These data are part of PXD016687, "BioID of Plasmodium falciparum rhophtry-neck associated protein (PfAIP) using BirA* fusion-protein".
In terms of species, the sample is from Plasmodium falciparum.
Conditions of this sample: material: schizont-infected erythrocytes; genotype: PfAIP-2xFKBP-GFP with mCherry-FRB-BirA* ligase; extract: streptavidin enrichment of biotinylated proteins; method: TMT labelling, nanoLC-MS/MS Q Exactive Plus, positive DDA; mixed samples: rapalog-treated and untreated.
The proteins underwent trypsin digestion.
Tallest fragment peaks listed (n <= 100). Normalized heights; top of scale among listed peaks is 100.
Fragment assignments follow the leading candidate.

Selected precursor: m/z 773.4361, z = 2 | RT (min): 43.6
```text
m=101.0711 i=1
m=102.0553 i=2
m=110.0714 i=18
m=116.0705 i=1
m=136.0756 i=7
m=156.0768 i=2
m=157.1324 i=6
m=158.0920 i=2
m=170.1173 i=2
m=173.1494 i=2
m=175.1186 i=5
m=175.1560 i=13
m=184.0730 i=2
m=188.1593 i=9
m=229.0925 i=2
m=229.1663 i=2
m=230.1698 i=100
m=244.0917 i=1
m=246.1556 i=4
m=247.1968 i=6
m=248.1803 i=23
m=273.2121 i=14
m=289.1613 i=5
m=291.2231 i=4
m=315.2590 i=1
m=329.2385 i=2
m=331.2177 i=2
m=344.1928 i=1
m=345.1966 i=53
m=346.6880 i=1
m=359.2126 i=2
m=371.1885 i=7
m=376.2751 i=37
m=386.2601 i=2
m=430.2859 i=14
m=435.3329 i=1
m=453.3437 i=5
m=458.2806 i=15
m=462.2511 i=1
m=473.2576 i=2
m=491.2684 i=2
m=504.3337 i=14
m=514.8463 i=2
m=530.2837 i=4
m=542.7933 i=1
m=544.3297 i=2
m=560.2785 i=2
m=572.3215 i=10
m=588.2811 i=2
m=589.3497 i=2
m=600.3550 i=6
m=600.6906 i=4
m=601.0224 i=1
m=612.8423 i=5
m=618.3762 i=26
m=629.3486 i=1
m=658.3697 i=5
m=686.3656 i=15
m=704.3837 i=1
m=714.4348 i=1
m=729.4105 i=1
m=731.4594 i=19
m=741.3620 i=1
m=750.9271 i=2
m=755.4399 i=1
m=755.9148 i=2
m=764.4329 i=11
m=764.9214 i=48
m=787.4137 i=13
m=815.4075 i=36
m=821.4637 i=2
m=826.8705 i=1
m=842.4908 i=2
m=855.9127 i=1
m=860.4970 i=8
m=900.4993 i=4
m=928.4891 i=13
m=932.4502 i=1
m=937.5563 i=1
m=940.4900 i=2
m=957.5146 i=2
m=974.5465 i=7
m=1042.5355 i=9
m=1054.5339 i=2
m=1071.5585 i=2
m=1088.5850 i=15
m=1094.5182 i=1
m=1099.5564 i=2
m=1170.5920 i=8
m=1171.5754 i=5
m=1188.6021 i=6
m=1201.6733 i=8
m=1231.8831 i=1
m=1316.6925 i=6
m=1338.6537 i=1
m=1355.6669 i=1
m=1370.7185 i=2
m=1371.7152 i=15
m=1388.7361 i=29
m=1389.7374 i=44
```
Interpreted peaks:
* 376.2751 = y1+
* 504.3337 = y2+
* 618.3762 = y3+
* 731.4594 = y4+
* 860.4970 = y5+
* 974.5465 = y6+
* 1088.5850 = y7+
* 1201.6733 = y8+
* 345.1966 = b1+
* 458.2806 = b2+
* 572.3215 = b3+
* 686.3656 = b4+
* 815.4075 = b5+
* 928.4891 = b6+
* 1042.5355 = b7+
* 1170.5920 = b8+
* 714.4348 = y4-NH3+
* 842.4908 = y5-H2O+
* 957.5146 = y6-NH3+
* 1071.5585 = y7-NH3+
* 430.2859 = a2+
* 544.3297 = a3+
* 658.3697 = a4+
* 787.4137 = a5+
* 900.4993 = a6+
* 764.4329 = precursor-H2O++
* 764.9214 = precursor-NH3++
* 229.0925 = internal NN
* 244.0917 = internal NE
* 101.0711 = imm. Q
* 102.0553 = imm. E
* 230.1698 = intact tag
Candidate peptides: {"[TMT6plex]-DINNEINQK[TMT6plex]": "99%"}
Modifications: a TMT 6/10/11-plex tag on the N-terminus and a TMT 6/10/11-plex tag on K9
Precursor mass error: +0.8 ppm
Cleavages seen: 8 of 8
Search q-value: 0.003
Protein match: 26S proteasome regulatory subunit RPN2, putative (PF3D7_1466300, Q8IKH3)
Residues: 176-184
Protein's organism: Plasmodium falciparum
Observed mass: 1544.858 Da
Cleavage: one end was not made by the enzyme
Residues whose order the peaks leave open: none